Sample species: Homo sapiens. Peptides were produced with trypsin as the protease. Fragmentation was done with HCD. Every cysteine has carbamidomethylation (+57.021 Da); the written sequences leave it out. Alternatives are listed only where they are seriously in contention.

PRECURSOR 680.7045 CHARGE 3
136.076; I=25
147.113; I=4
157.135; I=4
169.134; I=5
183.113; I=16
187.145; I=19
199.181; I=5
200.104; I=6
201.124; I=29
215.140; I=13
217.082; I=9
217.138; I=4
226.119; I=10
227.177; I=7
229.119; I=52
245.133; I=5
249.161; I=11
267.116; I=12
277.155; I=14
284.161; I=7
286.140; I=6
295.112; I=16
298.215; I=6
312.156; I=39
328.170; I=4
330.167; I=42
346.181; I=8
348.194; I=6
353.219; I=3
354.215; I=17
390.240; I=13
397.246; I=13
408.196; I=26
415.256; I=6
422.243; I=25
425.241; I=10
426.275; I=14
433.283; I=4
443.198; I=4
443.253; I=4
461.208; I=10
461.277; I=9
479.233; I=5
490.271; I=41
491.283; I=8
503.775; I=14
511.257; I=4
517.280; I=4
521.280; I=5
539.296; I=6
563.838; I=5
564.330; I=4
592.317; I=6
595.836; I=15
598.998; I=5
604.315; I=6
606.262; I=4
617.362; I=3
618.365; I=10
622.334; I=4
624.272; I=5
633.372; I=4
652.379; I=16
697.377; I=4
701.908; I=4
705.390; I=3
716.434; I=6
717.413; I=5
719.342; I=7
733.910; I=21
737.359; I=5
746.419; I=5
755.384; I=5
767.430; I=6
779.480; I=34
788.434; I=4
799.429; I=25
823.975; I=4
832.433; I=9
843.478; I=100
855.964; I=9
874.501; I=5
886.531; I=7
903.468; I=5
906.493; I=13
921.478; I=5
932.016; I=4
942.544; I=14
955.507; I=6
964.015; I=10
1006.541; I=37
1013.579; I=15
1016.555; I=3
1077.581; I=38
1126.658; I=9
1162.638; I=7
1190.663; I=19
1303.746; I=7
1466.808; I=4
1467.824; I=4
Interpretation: IDTLMYLLAYPQKPM(+15.99)VK
Chance of being right: 99%
Could also be: none
Chemical formula: C95H154N20O25S2
Monoisotopic mass: 2039.0835 Da
Error: +4.0 ppm
Explained intensity: 85%
Bond coverage: 14 of 16
Residues whose order the peaks leave open: P14-V16
Labelled peaks: {"136.076": "imm. Y", "147.113": "y1", "187.145": "internal-TL-CO", "199.181": "internal-LL-CO", "201.124": "a2", "215.140": "internal-TL", "217.082": "internal-DT", "217.138": "internal-LM-CO", "226.119": "internal-PQ", "227.177": "internal-LL", "229.119": "b2", "245.133": "internal-LM", "249.161": "internal-YL-CO", "267.116": "internal-MY-CO", "277.155": "internal-YL", "295.112": "internal-MY", "298.215": "internal-LLA", "312.156": "b3-H2O", "328.170": "internal-TLM-H2O", "330.167": "b3", "346.181": "internal-TLM", "348.194": "internal-LAY", "354.215": "internal-PQK", "390.240": "internal-YLL", "408.196": "internal-LMY", "415.256": "a4", "422.243": "y7++", "425.241": "b4-H2O", "426.275": "y4-CH4SO", "443.253": "b4", "461.208": "internal-DTLM", "461.277": "internal-YLLA", "490.271": "y4", "503.775": "y8++", "517.280": "internal-YPQK", "521.280": "internal-LMYL", "539.296": "y9++", "563.838": "y10-CH4SO++", "595.836": "y10++", "618.365": "y5", "652.379": "y11++", "697.377": "internal-PQKPM(+15.99)V", "701.908": "y12-CH4SO++", "719.342": "b6-H2O", "733.910": "y12++", "737.359": "b6", "746.419": "y6", "767.430": "y13-CH4SO++", "779.480": "y7-CH4SO", "799.429": "y13++", "823.975": "y14-CH4SO++", "832.433": "b7-H2O", "843.478": "y7", "855.964": "y14++", "874.501": "y15-CH4SO++", "906.493": "y15++", "932.016": "y16-CH4SO++", "942.544": "y8-CH4SO", "964.015": "y16++", "1006.541": "y8", "1013.579": "y9-CH4SO", "1016.555": "b9-H2O", "1077.581": "y9", "1126.658": "y10-CH4SO", "1190.663": "y10", "1303.746": "y11", "1466.808": "y12", "1467.824": "y12 isotope"}